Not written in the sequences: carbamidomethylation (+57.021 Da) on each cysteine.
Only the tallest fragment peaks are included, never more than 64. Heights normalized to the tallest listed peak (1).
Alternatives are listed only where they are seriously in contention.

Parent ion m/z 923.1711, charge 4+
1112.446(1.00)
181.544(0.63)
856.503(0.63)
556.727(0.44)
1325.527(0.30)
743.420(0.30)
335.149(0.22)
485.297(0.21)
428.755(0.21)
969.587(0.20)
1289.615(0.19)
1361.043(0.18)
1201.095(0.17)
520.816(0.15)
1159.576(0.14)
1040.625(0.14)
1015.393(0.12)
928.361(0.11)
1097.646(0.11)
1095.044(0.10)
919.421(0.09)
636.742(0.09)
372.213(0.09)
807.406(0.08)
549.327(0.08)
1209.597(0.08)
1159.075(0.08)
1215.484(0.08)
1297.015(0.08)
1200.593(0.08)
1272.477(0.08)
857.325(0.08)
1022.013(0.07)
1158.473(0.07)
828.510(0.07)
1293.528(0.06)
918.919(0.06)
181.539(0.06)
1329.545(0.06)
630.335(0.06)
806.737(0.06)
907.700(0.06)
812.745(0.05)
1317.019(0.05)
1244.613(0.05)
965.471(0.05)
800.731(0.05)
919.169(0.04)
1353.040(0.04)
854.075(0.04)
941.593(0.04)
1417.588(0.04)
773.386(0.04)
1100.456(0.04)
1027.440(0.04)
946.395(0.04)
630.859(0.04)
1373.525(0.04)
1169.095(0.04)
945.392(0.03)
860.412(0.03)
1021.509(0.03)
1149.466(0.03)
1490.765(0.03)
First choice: RPYGVGLLIAGYDDM[Oxidation]GPHIFQTCPSAN[Ammonia-loss]YFDCR 65%; else something else 35%
Neutral mass: 3688.655 Da
Fragment assignments:
1112.446(1.00) [y9]
181.544(0.63) [none]
856.503(0.63) [b8]
556.727(0.44) [y9++]
1325.527(0.30) [y22++]
743.420(0.30) [b7]
335.149(0.22) [y2]
485.297(0.21) [b9++]
428.755(0.21) [b8++]
969.587(0.20) [b9]
1289.615(0.19) [b23++]
1361.043(0.18) [y23++]
1201.095(0.17) [b22-NH3++]
520.816(0.15) [b10++]
1159.576(0.14) [b21++ 13C]
1040.625(0.14) [b10]
1015.393(0.12) [y8]
928.361(0.11) [y7]
1097.646(0.11) [b11]
1095.044(0.10) [b20++]
919.421(0.09) [prec-NH3++++ 13C2]
636.742(0.09) [y10++]
372.213(0.09) [b7++]
807.406(0.08) [none]
549.327(0.08) [b11++]
1209.597(0.08) [b22++]
1159.075(0.08) [b21++]
1215.484(0.08) [y20++]
1297.015(0.08) [y21++]
1200.593(0.08) [b22-H2O++]
1272.477(0.08) [y10]
857.325(0.08) [y6]
1022.013(0.07) [b19++ 13C]
1158.473(0.07) [none]
828.510(0.07) [a8]
1293.528(0.06) [y22-CH4SO++]
918.919(0.06) [prec-NH3++++]
181.539(0.06) [none]
1329.545(0.06) [none]
630.335(0.06) [b6]
806.737(0.06) [b22+++]
907.700(0.06) [y23+++]
812.745(0.05) [none]
1317.019(0.05) [y22-NH3++]
1244.613(0.05) [none]
965.471(0.05) [none]
800.731(0.05) [none]
919.169(0.04) [prec-NH3++++ 13C]
1353.040(0.04) [none]
854.075(0.04) [none]
941.593(0.04) [a9]
1417.588(0.04) [y24++]
773.386(0.04) [none]
1100.456(0.04) [y18++]
1027.440(0.04) [none]
946.395(0.04) [none]
630.859(0.04) [b12++]
1373.525(0.04) [y11]
1169.095(0.04) [none]
945.392(0.03) [y24+++]
860.412(0.03) [none]
1021.509(0.03) [b19++]
1149.466(0.03) [y19-NH3++]
1490.765(0.03) [b14]

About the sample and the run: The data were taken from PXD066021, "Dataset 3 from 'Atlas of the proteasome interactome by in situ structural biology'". This sample is of Homo sapiens origin. Proteasomes in HCT116 cells with a biotin-tagged RPN11 subunit were crosslinked in situ with SDA and UV light. Crosslinked proteasomes were pulled down and analysed by crosslinking mass spectrometry to map interactions. Crosslinked peptides were enriched by size-exclusion and strong cation exchange fractionation. Experimental condition: strain: HCT116; material: cells; genotype: RPN11 biotin-TEV tagged knock-in; treatment: in situ SDA UV crosslinking. Digestion of the proteins employed trypsin. Instrument | Orbitrap Eclipse.